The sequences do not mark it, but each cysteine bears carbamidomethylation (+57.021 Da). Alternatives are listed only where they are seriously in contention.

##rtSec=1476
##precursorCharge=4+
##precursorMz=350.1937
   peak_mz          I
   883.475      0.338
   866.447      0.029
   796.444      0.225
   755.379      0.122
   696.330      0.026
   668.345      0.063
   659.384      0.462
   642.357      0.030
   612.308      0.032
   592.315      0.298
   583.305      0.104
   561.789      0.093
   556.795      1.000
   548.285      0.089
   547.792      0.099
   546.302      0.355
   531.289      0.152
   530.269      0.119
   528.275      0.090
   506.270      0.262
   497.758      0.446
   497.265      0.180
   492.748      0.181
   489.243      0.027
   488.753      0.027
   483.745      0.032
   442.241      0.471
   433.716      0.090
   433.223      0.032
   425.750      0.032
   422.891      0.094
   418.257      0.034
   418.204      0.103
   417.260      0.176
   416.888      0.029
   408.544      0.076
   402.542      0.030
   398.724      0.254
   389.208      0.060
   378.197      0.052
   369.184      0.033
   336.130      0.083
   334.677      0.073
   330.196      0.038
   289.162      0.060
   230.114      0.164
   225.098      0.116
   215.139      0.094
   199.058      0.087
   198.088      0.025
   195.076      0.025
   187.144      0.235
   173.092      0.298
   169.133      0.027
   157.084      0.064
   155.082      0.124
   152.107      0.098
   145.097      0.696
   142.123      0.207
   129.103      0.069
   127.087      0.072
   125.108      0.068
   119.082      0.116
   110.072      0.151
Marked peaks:
mz,ion
417.26,y3+ +NRK
546.30,y4+ +E
659.38,y5+ +L
330.20,y5++
796.44,y6+ +H
398.72,y6++
883.48,y7+ +S
442.24,y7++
506.27,y8++ +Q
556.80,y9++ +T
592.32,y10++ +A
215.14,b2+ +LT
129.10,y1-H2O+
642.36,y5-NH3+
866.45,y7-NH3+
497.76,y8-NH3++
547.79,y9-H2O++
583.31,y10-H2O++
187.14,a2+
145.10,TA-CO internal
155.08,TA-H2O internal
173.09,TA internal
225.10,SH internal
230.11,TQ internal
110.07,immonium H
Putative IDs:
1) LTATQSHLENRK (confidence 99%)
Modified residues: none | Molecular formula: C58H100N20O20 | Calculated monoisotopic mass: 1396.7423 Da | Mass error: +2.4 ppm | Explained intensity: 69% | Residues the ladder does not order: L1-T2, N10-K12

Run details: Species: Homo sapiens. Enzyme: trypsin. Fragmentation used: HCD.